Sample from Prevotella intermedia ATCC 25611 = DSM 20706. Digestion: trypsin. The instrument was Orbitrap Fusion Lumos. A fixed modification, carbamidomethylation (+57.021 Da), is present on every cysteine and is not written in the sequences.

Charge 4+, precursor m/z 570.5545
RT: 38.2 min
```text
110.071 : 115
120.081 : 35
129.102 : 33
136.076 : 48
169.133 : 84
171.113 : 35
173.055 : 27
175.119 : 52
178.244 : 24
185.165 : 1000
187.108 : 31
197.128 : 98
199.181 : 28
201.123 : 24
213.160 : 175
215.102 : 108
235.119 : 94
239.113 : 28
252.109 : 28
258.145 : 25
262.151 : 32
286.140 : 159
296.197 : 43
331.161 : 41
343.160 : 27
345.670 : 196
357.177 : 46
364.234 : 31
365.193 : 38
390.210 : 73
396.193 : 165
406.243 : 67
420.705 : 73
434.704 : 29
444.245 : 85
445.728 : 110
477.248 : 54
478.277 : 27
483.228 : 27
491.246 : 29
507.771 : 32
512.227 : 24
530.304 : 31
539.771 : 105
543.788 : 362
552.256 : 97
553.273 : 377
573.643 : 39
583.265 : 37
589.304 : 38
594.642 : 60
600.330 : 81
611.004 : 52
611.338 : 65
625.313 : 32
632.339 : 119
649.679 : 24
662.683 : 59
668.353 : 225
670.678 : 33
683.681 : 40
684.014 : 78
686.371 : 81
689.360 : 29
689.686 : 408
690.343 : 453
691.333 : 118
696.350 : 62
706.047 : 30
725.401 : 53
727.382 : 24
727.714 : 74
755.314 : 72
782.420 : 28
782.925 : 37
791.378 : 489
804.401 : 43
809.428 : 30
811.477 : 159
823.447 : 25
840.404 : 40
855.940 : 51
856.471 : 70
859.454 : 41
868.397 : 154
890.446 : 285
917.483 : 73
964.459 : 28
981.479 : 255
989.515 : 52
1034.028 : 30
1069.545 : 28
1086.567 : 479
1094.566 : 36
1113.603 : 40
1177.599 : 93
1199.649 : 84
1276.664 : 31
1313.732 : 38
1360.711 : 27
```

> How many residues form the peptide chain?
The peptide is 20 residues long.

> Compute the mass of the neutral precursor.
With 1.00728 as the proton mass, (m/z − 1.00728) × 4 = 2278.189 Da.

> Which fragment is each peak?
| m/z | ion |
|---|---|
| 175.119 | y1 +R |
| 262.151 | y2 +S |
| 390.210 | y3 +Q |
| 553.273 | y4 +Y |
| 345.670 | y5²⁺ +H |
| 791.378 | y6 +T |
| 396.193 | y6²⁺ |
| 890.446 | y7 +V |
| 445.728 | y7²⁺ |
| 989.515 | y8 +V |
| 1086.567 | y9 +P |
| 543.788 | y9²⁺ |
| 1199.649 | y10 +I |
| 600.330 | y10²⁺ |
| 725.401 | y12²⁺ +HI |
| 782.420 | y13²⁺ +N |
| 855.940 | y14²⁺ +M[Oxidation] |
| 594.642 | y15³⁺ +A |
| 632.339 | y16³⁺ +L |
| 670.678 | y17³⁺ +D |
| 1034.028 | y18²⁺ +G |
| 689.686 | y18³⁺ |
| 727.382 | y19³⁺ +I |
| 213.160 | b2 +VI |
| 1069.545 | y9-NH3 |
| 686.371 | b13-H2O²⁺ |
| 185.165 | a2 |
| 169.133 | PV-CO internal |
| 171.113 | IG internal |
| 173.055 | GD internal |
| 197.128 | PV internal |
| 201.123 | VT internal |
| 239.113 | TH internal |
| 252.109 | NH internal |
| 286.140 | IGD internal |
| 296.197 | PVV internal |
| 357.177 | GDLA internal |
| 364.234 | HII internal |
| 365.193 | NHI internal |
| 478.277 | NHII internal |
| 512.227 | M[Oxidation]NHI internal |
| 110.071 | Imm-H |
| 136.076 | Imm-Y |
| 782.925 | y13²⁺ iso1 |

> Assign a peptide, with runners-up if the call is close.
VIGDLAM[Oxidation]NHIIPVVTHYQSR (confident)

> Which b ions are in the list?
b2.

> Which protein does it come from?
Glutamine synthetase type III, GlnN (PI172_0427, A0AAD1BGZ3), residues 632 to 651 (not unique: other genes encoding it, 13).